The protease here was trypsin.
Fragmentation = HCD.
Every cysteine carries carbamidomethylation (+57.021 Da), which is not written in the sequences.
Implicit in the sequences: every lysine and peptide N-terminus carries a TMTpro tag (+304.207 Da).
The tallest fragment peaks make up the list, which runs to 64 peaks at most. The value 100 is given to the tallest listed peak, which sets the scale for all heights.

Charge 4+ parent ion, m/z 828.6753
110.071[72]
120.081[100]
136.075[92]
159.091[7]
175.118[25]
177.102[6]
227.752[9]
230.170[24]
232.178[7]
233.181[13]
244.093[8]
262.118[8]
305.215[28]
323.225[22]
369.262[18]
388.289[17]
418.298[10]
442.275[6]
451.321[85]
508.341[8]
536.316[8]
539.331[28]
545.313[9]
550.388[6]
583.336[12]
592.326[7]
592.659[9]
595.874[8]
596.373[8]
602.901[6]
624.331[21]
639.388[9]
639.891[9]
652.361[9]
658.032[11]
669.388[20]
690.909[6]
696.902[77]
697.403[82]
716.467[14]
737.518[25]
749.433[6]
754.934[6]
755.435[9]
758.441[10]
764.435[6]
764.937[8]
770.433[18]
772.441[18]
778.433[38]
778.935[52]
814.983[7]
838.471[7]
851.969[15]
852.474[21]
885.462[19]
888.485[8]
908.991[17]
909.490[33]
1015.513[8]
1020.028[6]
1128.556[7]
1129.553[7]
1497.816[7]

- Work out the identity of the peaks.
  * 451.32 = y1 +K
* 669.39 = y2 +W[+31.9898]
* 770.43 = y3 +T
* 885.46 = y4 +D
* 1128.56 = y6 +NE
* 737.52 = b1 +K
* 369.26 = b1^2+
* 539.33 = b5^2+
* 595.87 = b6^2+ +L
* 639.39 = b7^2+ +S
* 696.90 = b8^2+ +D
* 778.43 = b9^2+ +Y
* 851.97 = b10^2+ +F
* 908.99 = b11^2+ +N
* 652.36 = y2-NH3
* 244.09 = int. NE
* 262.12 = int. FN
* 120.08 = imm. F
* 136.08 = imm. Y
* 159.09 = imm. W
* 305.22 = intact tag
* 596.37 = b6^2+ iso1
* 639.89 = b7^2+ iso1
* 697.40 = b8^2+ iso1
* 778.94 = b9^2+ iso1
* 852.47 = b10^2+ iso1
* 909.49 = b11^2+ iso1
* 1129.55 = y6 iso1

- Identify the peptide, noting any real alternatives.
  KPGADLSDYFNYGFNEDTW[+31.9898]K 90%